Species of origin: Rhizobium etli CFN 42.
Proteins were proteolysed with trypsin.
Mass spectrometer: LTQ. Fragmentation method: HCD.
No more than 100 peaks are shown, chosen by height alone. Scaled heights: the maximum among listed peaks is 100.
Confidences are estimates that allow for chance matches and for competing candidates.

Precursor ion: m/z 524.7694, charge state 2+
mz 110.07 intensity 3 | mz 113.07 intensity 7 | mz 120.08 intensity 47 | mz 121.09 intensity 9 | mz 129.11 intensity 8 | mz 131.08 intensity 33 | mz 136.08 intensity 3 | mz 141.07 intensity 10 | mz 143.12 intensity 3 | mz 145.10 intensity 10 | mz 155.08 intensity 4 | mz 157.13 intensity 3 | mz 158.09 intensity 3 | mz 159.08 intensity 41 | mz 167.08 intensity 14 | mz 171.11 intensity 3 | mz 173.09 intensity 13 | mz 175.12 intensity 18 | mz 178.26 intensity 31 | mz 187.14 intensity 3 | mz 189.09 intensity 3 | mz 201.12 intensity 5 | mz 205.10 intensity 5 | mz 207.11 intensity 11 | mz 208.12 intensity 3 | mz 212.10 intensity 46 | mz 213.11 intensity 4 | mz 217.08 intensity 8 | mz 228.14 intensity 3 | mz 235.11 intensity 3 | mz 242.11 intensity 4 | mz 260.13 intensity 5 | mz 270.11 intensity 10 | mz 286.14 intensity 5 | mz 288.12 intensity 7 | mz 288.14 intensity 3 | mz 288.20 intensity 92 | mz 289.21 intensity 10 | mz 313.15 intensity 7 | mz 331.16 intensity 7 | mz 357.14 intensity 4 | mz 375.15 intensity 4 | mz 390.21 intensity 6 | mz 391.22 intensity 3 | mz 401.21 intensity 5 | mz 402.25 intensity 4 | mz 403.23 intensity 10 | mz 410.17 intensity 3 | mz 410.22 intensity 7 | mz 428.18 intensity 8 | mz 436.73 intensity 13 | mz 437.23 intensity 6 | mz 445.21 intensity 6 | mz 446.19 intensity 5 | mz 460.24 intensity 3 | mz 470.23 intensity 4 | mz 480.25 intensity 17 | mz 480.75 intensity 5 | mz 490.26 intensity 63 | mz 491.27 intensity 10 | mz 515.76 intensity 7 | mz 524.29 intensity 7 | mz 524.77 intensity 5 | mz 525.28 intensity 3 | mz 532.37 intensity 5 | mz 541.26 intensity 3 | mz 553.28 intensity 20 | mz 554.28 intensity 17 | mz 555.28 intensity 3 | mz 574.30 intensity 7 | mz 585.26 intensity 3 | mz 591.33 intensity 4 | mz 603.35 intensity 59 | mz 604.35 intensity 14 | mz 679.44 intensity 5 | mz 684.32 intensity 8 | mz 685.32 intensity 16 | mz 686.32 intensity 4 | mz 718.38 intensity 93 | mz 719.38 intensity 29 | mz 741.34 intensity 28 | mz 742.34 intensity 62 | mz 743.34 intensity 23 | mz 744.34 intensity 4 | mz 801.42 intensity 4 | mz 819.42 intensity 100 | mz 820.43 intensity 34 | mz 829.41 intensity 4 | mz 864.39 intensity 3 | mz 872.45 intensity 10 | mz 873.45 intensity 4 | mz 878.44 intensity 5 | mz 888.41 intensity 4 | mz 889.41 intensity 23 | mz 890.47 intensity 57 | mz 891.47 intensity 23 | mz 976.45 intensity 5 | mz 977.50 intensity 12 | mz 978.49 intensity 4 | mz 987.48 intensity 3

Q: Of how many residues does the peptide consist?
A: It contains 10 residues.

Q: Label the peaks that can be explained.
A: 131.08 a2 | 141.07 b2-H2O | 145.10 AT-CO internal | 155.08 AT-H2O internal | 158.09 y1-NH3 | 159.08 b2 | 173.09 AT internal | 175.12 y1 | 189.09 TD-CO internal | 201.12 IS internal | 212.10 b3-H2O | 213.11 b3-H2O 13C | 217.08 TD internal | 242.11 SAT-H2O internal | 260.13 SAT internal | 270.11 ATD-H2O internal | 288.12 ATD internal | 288.20 y2 | 289.21 y2 13C | 313.15 b4-H2O | 331.16 b4 | 375.15 SATD internal | 401.21 y7-H2O 2+ | 403.23 y3 | 410.22 y7 2+ | 428.18 b5-H2O | 436.73 y8-H2O 2+ | 437.23 y8-H2O 2+ 13C | 446.19 b5 | 480.25 y9-H2O 2+ | 480.75 y9-H2O 2+ 13C | 490.26 y4 | 491.27 y4 13C | 515.76 prec-H2O 2+ | 524.77 prec 2+ | 541.26 b6-H2O | 603.35 y5 | 604.35 y5 13C | 718.38 y6 | 719.38 y6 13C | 801.42 y7-H2O | 819.42 y7 | 820.43 y7 13C | 872.45 y8-H2O | 873.45 y8-H2O 13C | 890.47 y8 | 891.47 y8 13C | 977.50 y9 | 978.49 y9 13C

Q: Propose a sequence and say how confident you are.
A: ASATDISDLR (confidence 99%)
Probable co-eluting peptide: ASFGMYNTR, 2+, precursor 523.74. Ions: 390.21 y3 | 553.28 y4 | 684.32 y5 | 741.34 y6 | 888.41 y7